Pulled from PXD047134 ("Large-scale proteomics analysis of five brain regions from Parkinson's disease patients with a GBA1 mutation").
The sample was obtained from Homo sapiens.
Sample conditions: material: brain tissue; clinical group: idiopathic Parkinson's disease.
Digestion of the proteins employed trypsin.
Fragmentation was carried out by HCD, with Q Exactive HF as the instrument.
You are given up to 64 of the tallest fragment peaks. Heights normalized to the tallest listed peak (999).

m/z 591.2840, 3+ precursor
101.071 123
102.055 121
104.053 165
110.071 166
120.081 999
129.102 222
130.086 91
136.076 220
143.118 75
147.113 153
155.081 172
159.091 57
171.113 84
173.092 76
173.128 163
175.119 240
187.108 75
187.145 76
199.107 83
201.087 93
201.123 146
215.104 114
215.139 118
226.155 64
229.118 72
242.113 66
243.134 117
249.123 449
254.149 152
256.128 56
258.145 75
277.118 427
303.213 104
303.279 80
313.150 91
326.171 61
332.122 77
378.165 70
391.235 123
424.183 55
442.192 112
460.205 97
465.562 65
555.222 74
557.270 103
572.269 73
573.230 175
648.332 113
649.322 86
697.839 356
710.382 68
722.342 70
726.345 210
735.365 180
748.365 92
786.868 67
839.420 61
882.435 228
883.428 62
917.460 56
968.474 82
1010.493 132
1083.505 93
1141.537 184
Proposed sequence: FETPGVMQFSSEEKR, secure
Elemental formula: C77H118N20O26S | Mass error: +3.1 ppm | Share of listed intensity explained: 54% | Cleavages seen: 10 of 14 | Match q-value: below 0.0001 | Protein match: 2-oxoglutarate dehydrogenase-like, mitochondrial (OGDHL, Q9ULD0) | Location: 225-239 | Species: Homo sapiens | Observed mass: 1770.830 Da
Peak assignments:
101.071 123 immonium Q
102.055 121 immonium E
104.053 165 immonium M
110.071 166 unassigned
120.081 999 immonium F
129.102 222 unassigned
130.086 91 unassigned
136.076 220 unassigned
143.118 75 unassigned
147.113 153 unassigned
155.081 172 internal-PG
159.091 57 unassigned
171.113 84 internal-TP-28
173.092 76 unassigned
173.128 163 unassigned
175.119 240 y1
187.108 75 unassigned
187.145 76 unassigned
199.107 83 internal-TP
201.087 93 unassigned
201.123 146 unassigned
215.104 114 unassigned
215.139 118 unassigned
226.155 64 unassigned
229.118 72 unassigned
242.113 66 unassigned
243.134 117 unassigned
249.123 449 a2
254.149 152 internal-PGV
256.128 56 internal-TPG
258.145 75 internal-EK
277.118 427 b2
303.213 104 y2
303.279 80 unassigned
313.150 91 unassigned
326.171 61 unassigned
332.122 77 unassigned
378.165 70 b3
391.235 123 unassigned
424.183 55 unassigned
442.192 112 unassigned
460.205 97 unassigned
465.562 65 y12^3
555.222 74 unassigned
557.270 103 unassigned
572.269 73 unassigned
573.230 175 unassigned
648.332 113 y5
649.322 86 y11^2
697.839 356 y12^2
710.382 68 unassigned
722.342 70 unassigned
726.345 210 unassigned
735.365 180 y6
748.365 92 y13^2
786.868 67 unassigned
839.420 61 unassigned
882.435 228 y7
883.428 62 unassigned
917.460 56 unassigned
968.474 82 unassigned
1010.493 132 y8
1083.505 93 unassigned
1141.537 184 y9